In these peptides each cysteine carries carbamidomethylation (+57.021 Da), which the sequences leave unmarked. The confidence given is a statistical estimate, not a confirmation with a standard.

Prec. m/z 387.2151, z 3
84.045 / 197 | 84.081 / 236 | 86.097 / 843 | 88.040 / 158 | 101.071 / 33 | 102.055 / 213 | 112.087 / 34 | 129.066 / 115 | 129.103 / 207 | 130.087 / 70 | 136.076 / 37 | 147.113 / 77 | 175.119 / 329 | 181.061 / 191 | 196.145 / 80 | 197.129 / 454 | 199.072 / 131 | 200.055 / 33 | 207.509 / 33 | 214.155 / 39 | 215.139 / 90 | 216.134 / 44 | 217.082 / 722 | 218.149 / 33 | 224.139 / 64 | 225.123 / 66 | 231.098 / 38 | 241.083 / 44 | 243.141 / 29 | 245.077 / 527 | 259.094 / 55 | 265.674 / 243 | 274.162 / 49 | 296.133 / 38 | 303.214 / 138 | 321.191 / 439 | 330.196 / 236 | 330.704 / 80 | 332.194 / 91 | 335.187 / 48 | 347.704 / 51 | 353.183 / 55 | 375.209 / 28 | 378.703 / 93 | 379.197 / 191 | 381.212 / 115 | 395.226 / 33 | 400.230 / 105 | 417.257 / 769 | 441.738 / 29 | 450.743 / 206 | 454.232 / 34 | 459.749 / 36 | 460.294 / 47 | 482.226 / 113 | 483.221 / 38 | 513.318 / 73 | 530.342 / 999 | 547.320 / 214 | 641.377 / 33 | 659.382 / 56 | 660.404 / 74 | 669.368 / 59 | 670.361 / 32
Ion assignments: imm(L/I) (86.097), imm(K-NH3) (84.081), y5 (547.320), imm(E) (102.055), y1-H2O (129.103), y8-H2O(2+) (450.743), imm(E-H2O) (84.045), p-H2O(3+) (381.212), b4-H2O (482.226), y3 (332.194), y6(2+) (330.704), y1 (147.113), y6 (660.404), y1-NH3 (130.087), b2-NH3 (225.123), b2-H2O (224.139), b3-H2O (353.183), y5(2+) (274.162), y4 (460.294), a2 (214.155), y8(2+) (459.749), y7(2+) (395.226), y2 (218.149), a1 (101.071)
Peptide matches:
1. QIEELSKNAK: 80%
2. QLEELSKNAK: 15%
Measured neutral mass: 1158.623 Da

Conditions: The digesting enzyme was trypsin. The instrument was Q Exactive HF, and the fragmentation method was HCD.